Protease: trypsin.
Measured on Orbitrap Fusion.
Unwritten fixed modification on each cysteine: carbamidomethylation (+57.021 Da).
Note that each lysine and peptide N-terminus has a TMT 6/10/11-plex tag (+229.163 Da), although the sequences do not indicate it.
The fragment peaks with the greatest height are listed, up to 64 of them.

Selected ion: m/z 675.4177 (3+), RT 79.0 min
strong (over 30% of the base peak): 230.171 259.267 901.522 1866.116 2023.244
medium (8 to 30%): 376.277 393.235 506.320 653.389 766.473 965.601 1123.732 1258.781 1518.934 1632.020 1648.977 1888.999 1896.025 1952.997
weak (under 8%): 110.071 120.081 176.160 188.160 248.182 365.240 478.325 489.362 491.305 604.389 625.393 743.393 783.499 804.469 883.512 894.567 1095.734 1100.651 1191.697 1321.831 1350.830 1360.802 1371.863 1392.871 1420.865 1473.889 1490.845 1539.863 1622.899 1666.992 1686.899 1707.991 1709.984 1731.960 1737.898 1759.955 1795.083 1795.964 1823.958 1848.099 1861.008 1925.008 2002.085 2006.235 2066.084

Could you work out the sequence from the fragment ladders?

The precursor m/z of 675.4177 at charge 3+ translates to a neutral mass of 2023.231 Da.

Here is the y series, read from the C-terminus and starting from water plus a proton (19.018):
y1 376.277: +357.259 = K(+229.16)
y2 491.305: +115.028 = D
y3 604.389: +113.084 = L/I
y5 804.469: +200.080 = a gap that fits A + E (order open)
y6 901.522: +97.053 = P
y7 1258.781: +357.259 = K(+229.16)
y8 1371.863: +113.082 = L/I
y9 1518.934: +147.071 = F
y10 1632.020: +113.086 = L/I
Beyond the last y ion, up to the whole peptide (MH+): 392.22 = Y with the terminal +229.16

b ions read from the N-terminal end; the starting point is a proton (1.007):
b1 393.235: +392.228 = Y with the terminal +229.16
b2 506.320: +113.085 = L/I
b3 653.389: +147.069 = F
b4 766.473: +113.084 = L/I
b5 1123.732: +357.259 = K(+229.16)
b? 1420.865: +297.133 = an unread stretch
b? 1648.977: +228.112 = a gap that fits D + L/I, or E + V, or M + P (order open)
From the last b ion to the whole peptide (MH+ - H2O): 357.25 = K(+229.16)

Partial sequence: YLFLKP[200.080]LDK. I and L are not distinguished.

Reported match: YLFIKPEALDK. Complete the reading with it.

EA accounts for the 200.080 gap (calc. 200.080).
Calculated mass 2023.233 Da; observed 2023.231 Da.

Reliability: 99%
What each peak is: 376.277 = y1; 491.305 = y2; 604.389 = y3; 804.469 = y5; 901.522 = y6; 1258.781 = y7; 1371.863 = y8; 1518.934 = y9; 1632.020 = y10; 393.235 = b1; 506.320 = b2; 653.389 = b3; 766.473 = b4; 1123.732 = b5; 1420.865 = b8; 1648.977 = b10; 883.512 = y6-H2O; 365.240 = a1; 478.325 = a2; 625.393 = a3; 1095.734 = a5; 1392.871 = a8; 120.081 = imm(F); 230.171 = whole tag